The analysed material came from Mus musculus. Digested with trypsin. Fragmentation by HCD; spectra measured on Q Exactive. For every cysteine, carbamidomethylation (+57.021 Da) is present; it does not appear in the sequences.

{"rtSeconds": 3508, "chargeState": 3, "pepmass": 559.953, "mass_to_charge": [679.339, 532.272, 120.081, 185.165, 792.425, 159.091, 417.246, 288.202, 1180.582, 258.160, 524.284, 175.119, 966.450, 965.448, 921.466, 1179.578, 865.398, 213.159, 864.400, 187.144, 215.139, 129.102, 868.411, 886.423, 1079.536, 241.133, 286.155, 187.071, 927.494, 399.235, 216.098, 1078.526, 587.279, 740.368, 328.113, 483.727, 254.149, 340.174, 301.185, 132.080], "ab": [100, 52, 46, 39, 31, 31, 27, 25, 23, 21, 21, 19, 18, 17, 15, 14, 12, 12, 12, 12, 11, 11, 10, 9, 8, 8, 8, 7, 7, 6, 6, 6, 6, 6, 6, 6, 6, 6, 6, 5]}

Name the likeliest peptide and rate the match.
EGLK(+114.04)SQELFDEIR - 0.99

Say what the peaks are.
175.119	y(1) +R
288.202	y(2) +I
417.246	y(3) +E
532.272	y(4) +D
679.339	y(5) +F
340.174	y(5)++
792.425	y(6) +L
921.466	y(7) +E
187.071	b(2) +EG
886.423	b(7)
399.235	y(3)-H2O
524.284	b(4)-H2O
868.411	b(7)-H2O
216.098	internal SQ
587.279	internal K(+114.04)SQE
120.081	imm(F)

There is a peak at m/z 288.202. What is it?
Peak m/z 288.202 -> y(2): the last 2 residues (IR), charge 1+.

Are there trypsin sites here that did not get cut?
Missed cleavages: none.